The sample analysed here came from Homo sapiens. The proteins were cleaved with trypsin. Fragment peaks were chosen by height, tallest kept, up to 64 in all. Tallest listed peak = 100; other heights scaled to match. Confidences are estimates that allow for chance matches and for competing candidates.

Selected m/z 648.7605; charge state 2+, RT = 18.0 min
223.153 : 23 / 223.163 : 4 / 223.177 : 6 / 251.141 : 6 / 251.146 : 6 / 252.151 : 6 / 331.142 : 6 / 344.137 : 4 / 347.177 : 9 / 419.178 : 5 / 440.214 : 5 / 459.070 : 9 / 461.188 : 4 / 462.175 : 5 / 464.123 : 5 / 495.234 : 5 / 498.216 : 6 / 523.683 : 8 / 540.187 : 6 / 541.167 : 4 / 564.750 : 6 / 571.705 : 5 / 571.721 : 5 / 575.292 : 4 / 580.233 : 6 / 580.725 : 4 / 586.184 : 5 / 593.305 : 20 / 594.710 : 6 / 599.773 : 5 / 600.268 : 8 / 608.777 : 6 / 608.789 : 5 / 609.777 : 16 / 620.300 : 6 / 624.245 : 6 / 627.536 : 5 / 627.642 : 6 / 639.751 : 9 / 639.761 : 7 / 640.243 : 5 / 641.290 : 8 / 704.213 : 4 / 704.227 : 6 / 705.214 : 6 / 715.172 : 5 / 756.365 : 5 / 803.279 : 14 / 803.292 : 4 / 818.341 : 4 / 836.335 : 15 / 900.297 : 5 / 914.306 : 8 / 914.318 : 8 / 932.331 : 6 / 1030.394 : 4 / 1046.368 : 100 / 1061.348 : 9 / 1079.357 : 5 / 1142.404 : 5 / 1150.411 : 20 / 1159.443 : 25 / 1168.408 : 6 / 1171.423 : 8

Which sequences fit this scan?
HINEVY(ph)Y(ph)AK
Confidence: 99%
Could also be: none close

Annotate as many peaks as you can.
a2 (223.153); b2 (251.146); b3-H2O (347.177); y3 (461.188); y7²⁺ (523.683); b7²⁺ (540.187); y8-NH3²⁺ (571.721); b5-H2O (575.292); y8²⁺ (580.233); b5 (593.305); p-H3PO4²⁺ (599.773); p-H2O²⁺ (639.751); p-NH3²⁺ (640.243); y4 (704.213); y5 (803.279); b6 (836.335); y6-H2O (914.306); y6 (932.331); y7 (1046.368); b7-H2O (1061.348); b7 (1079.357); y8-NH3 (1142.404); b8 (1150.411); y8 (1159.443)

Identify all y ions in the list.
y3, y4, y5, y6, y7 and y8.

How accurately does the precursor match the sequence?
With a calculated m/z of 648.7567, the error comes to +5.8 ppm.

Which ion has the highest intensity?
That's y7 at m/z 1046.368, in other words the last 7 residues (NEVYYAK), charge 1+.

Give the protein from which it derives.
Dual specificity tyrosine-phosphorylation-regulated kinase 1A (DYRK1A, Q13627), residues 106 to 114; the same sequence is also encoded elsewhere (other genes: 1).